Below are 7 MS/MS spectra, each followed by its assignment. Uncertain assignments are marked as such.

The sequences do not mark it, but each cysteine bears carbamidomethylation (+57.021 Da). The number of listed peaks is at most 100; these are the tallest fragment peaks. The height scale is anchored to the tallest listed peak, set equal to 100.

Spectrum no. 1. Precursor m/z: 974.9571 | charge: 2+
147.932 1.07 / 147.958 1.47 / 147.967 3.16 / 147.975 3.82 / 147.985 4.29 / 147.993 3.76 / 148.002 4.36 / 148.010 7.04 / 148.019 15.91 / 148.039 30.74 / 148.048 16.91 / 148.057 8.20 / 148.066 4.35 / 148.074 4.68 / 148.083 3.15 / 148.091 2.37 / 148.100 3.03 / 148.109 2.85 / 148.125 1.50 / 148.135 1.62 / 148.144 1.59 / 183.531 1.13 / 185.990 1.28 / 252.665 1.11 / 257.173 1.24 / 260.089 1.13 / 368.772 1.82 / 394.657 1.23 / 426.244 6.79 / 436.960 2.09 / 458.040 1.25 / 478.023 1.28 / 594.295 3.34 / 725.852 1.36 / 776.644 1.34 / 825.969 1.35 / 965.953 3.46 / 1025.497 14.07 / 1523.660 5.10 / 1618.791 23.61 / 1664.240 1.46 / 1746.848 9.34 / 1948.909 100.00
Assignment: SDGAPASDSK[Label:13C(6)15N(2)]PGSSEAAPSSK[Label:13C(6)15N(2)]
P(correct): 0.80
Other contenders: something else (0.20)
Peak assignments:
b3	260.089
y4	426.244
internal PASDSK[Label:13C(6)15N(2)]	594.295
y15++	725.852
parent-H2O++	965.953
y11	1025.497
b17	1523.660
y17	1618.791
y19	1746.848
parent	1948.909

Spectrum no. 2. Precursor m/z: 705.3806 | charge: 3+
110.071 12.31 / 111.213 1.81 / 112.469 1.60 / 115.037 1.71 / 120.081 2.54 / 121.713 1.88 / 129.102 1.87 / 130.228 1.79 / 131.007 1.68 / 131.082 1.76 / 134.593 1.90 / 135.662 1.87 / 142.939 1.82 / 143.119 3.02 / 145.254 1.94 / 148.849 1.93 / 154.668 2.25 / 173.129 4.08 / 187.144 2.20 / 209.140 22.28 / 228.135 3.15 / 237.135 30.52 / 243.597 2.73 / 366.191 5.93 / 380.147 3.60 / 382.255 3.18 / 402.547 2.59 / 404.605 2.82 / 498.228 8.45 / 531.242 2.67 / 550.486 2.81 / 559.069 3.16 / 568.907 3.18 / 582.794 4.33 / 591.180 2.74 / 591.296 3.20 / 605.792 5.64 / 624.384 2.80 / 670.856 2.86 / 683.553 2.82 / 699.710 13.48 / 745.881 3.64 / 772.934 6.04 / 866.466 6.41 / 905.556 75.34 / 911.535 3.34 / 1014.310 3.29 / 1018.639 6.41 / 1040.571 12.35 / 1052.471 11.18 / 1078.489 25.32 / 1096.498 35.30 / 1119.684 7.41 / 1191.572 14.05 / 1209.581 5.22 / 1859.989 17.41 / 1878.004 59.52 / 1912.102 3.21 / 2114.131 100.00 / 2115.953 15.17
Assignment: HVFWGSGSHTLPALLENLK[Label:13C(6)15N(2)]
P(correct): 0.90
PTMs: a heavy SILAC label on K19; Share of listed intensity explained: 77%; Protein match: Transferrin receptor protein 1 (TFRC, P02786); Position in protein: 699-717; Protein's organism: Homo sapiens
Peak assignments:
immonium H	110.071
immonium F	120.081
a2	209.140
internal NL	228.135
b2	237.135
b3-H2O	366.191
y3	382.255
b9++	498.228
y5	624.384
parent-NH3+++	699.710
b14++	745.881
y15++	772.934
y8	905.556
y9	1018.639
b10-H2O	1078.489
b10	1096.498
y10	1119.684
b11-H2O	1191.572
b11	1209.581
y17-H2O	1859.989
y17	1878.004
parent	2114.131

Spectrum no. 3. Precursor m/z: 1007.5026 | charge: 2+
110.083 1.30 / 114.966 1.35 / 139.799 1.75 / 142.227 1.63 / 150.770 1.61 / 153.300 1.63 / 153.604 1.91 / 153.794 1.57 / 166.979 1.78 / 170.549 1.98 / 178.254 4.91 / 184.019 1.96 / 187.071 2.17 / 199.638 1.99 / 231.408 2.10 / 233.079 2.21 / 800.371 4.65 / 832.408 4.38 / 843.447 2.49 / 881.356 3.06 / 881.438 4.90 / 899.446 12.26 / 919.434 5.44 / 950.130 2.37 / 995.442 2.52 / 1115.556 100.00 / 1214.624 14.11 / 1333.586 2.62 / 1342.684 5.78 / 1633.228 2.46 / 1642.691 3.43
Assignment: DALGDSLQVPVSPSSTTSSR[Label:13C(6)15N(4)]
P(correct): 0.90
PTMs: a heavy SILAC label on R20; Share of listed intensity explained: 76%; Protein match: PALM2-AKAP2 fusion protein (PALM2AKAP2, Q9Y2D5); Position in protein: 372-391; Protein's organism: Homo sapiens
Peak assignments:
b2	187.071
b8	800.371
y8	832.408
b9-H2O	881.438
b9	899.446
y9	919.434
y11	1115.556
y12	1214.624
y13	1342.684

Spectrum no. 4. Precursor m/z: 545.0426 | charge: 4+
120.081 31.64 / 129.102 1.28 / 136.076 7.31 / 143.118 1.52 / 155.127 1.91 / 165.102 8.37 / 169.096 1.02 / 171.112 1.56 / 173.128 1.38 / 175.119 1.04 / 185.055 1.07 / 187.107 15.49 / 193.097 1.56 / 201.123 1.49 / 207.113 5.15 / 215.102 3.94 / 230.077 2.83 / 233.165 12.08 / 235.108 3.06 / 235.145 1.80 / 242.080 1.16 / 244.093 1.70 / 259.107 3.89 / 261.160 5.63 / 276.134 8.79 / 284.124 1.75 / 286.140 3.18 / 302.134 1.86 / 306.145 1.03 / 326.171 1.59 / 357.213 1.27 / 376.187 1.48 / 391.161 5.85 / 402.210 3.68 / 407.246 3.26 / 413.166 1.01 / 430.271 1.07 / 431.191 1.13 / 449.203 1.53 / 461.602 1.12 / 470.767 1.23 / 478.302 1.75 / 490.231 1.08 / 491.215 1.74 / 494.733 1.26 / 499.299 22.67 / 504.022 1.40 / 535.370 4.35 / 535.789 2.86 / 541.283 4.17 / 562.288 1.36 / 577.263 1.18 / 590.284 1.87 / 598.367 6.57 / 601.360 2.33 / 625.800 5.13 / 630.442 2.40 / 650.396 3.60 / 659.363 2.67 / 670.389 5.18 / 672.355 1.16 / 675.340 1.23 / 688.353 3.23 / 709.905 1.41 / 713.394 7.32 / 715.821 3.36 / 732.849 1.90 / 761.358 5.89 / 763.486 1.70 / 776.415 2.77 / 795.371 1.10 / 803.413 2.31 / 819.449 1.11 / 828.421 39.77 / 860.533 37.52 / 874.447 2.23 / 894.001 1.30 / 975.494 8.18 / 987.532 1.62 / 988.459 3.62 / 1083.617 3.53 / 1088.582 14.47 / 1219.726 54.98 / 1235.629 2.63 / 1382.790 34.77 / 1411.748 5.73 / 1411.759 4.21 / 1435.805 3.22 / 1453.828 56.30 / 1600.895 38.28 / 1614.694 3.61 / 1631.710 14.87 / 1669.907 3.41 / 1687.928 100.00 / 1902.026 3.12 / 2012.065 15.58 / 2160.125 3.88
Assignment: FQDVSFAYPNR[Label:13C(6)15N(4)]PDR[Label:13C(6)15N(4)]PVLK[Label:13C(6)15N(2)]
P(correct): 0.99
PTMs: a heavy SILAC label on R11, a heavy SILAC label on R14 and a heavy SILAC label on K18; Share of listed intensity explained: 58%; Protein match: Antigen peptide transporter 2 (TAP2, Q03519); Position in protein: 470-487; Protein's organism: Homo sapiens
Peak assignments:
immonium F	120.081
immonium Y	136.076
y1	155.127
internal VS-H2O	169.096
internal VS	187.107
internal SF-CO	207.113
internal DV	215.102
internal SF	235.108
internal QD	244.093
b2-NH3	259.107
b2	276.134
internal DVS-H2O	284.124
internal DVS	302.134
internal SFA	306.145
b3	391.161
y10+++	407.246
internal DVSF	449.203
y11+++	461.602
b4	490.231
b5	577.263
y10-H2O++	601.360
y5	630.442
b7	795.371
y15++	894.001
y10	1219.726
y11	1382.790
y12-H2O	1435.805
y12	1453.828
y13	1600.895
y14-H2O	1669.907
y14	1687.928
y16	1902.026
y17-H2O	2012.065

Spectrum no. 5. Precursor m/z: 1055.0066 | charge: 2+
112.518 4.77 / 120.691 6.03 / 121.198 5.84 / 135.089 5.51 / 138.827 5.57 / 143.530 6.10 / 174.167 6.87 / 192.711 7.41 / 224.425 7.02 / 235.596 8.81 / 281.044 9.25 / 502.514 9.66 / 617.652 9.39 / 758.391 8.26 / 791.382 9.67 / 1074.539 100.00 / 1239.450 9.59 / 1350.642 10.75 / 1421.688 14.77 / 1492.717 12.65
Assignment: NSVTGGTAAFEPSVDYCVVK[Label:13C(6)15N(2)]
P(correct): 0.90
PTMs: a heavy SILAC label on K20; Share of listed intensity explained: 57%; Protein match: Multifunctional protein CAD (CAD, P27708); Position in protein: 720-739; Protein's organism: Homo sapiens
Peak assignments:
y6	791.382
y9	1074.539
y11	1350.642
y12	1421.688
y13	1492.717

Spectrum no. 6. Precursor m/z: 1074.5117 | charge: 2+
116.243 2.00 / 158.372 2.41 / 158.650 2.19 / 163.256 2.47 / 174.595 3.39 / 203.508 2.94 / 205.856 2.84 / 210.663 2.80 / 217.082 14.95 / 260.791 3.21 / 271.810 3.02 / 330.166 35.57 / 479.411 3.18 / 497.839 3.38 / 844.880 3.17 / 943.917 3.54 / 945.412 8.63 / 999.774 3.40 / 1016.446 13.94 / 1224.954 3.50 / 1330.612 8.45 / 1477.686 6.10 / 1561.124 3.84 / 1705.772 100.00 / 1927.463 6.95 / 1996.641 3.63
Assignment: SEIIPMFSNLASDEQDSVR[Label:13C(6)15N(4)]
P(correct): 0.90
PTMs: a heavy SILAC label on R19; Share of listed intensity explained: 76%; Protein match: Serine/threonine-protein phosphatase 2A 65 kDa regulatory subunit A alpha isoform (PPP2R1A, P30153); Position in protein: 203-221; Protein's organism: Homo sapiens
Peak assignments:
b2	217.082
b3	330.166
y15-NH3++	844.880
y8	945.412
y9	1016.446
y12	1330.612
y13	1477.686
y15	1705.772

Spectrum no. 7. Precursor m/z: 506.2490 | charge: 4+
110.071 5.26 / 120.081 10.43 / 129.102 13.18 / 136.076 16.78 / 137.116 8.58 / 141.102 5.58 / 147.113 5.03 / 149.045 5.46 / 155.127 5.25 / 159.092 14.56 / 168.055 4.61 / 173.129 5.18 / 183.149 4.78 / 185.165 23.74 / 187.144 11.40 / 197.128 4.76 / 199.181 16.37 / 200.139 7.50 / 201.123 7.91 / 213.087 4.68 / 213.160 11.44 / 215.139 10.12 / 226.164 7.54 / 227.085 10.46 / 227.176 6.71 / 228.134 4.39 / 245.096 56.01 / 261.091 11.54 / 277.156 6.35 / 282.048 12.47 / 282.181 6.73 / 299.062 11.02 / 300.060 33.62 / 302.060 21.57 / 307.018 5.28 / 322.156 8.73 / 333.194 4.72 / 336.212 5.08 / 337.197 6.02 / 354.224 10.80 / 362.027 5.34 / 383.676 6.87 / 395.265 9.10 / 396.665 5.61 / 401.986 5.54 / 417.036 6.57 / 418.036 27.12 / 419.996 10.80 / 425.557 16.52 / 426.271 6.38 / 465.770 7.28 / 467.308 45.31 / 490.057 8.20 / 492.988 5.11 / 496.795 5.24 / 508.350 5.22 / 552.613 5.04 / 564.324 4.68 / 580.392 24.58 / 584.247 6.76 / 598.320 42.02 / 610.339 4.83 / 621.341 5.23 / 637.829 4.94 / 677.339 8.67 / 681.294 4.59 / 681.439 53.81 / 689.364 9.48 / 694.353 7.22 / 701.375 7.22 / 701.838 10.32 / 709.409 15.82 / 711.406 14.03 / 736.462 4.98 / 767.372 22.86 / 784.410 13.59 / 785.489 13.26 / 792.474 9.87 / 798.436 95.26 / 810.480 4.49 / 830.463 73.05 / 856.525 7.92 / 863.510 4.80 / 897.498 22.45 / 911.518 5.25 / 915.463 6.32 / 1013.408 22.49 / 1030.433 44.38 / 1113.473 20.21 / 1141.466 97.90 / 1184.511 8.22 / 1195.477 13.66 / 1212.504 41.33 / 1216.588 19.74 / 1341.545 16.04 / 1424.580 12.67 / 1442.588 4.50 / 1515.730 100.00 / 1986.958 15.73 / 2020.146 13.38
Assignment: WYHGHMSGGQAETLLQAK[Label:13C(6)15N(2)]
P(correct): 0.99
PTMs: a heavy SILAC label on K18; Share of listed intensity explained: 31%; Protein match: Tyrosine-protein phosphatase non-receptor type 6 (PTPN6, P29350); Position in protein: 110-127; Protein's organism: Homo sapiens
Peak assignments:
immonium H	110.071
immonium Y	136.076
y1-H2O	137.116
y1	155.127
immonium W	159.092
y2	226.164
a2	322.156
y3-H2O	336.212
y3-NH3	337.197
y3	354.224
internal LLQA	426.271
y4	467.308
y5	580.392
b5	681.294
y6	681.439
y7-H2O	792.474
y7	810.480
y8-H2O	863.510
b9	1013.408
a10	1113.473
b10	1141.466
a11	1184.511
b11-NH3	1195.477
b11	1212.504
b12	1341.545
b13-H2O	1424.580
b13	1442.588

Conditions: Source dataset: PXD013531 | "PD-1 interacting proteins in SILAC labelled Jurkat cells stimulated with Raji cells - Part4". The sample was taken from Homo sapiens. Digestion was done with trypsin. The instrument was Orbitrap Fusion Lumos. Multiply charged fragments may be listed at their singly charged m/z, since the data were charge-deconvoluted.